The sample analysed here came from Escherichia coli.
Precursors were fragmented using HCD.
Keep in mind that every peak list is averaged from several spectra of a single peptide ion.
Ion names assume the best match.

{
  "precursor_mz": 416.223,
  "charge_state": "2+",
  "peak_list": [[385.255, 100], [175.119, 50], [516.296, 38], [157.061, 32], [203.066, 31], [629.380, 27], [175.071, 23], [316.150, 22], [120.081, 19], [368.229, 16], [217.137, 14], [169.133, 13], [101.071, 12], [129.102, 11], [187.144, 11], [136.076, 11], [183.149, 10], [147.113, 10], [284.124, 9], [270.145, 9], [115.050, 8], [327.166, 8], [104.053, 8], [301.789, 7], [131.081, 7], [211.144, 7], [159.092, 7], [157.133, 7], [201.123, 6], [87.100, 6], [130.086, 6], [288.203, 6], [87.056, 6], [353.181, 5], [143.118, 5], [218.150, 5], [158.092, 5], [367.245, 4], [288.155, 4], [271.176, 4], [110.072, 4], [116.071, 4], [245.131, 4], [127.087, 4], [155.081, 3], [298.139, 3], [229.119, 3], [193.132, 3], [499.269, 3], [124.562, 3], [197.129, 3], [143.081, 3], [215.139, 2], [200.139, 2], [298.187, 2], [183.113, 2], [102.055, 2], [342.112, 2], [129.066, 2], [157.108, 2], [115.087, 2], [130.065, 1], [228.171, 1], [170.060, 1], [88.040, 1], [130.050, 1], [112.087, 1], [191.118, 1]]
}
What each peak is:
m/z 175.119: y1
m/z 288.203: y2
m/z 385.255: y3
m/z 516.296: y4
m/z 629.380: y5
m/z 203.066: b2
m/z 316.150: b3
m/z 157.108: y1-H2O
m/z 158.092: y1-NH3
m/z 271.176: y2-NH3
m/z 367.245: y3-H2O
m/z 368.229: y3-NH3
m/z 499.269: y4-NH3
m/z 298.139: b3-H2O
m/z 175.071: a2
m/z 288.155: a3
m/z 183.149: internal PI-CO
m/z 201.123: internal DL-CO
m/z 211.144: internal PI
m/z 217.137: internal LM-CO
m/z 229.119: internal DL
m/z 245.131: internal LM
m/z 88.040: imm(D)
m/z 104.053: imm(M)
m/z 112.087: imm(R-NH3)
Best match: SDLMPIR
How sure: almost certain
Next best: -
Calculated mass: 830.4320 Da; Bonds covered: 5 of 6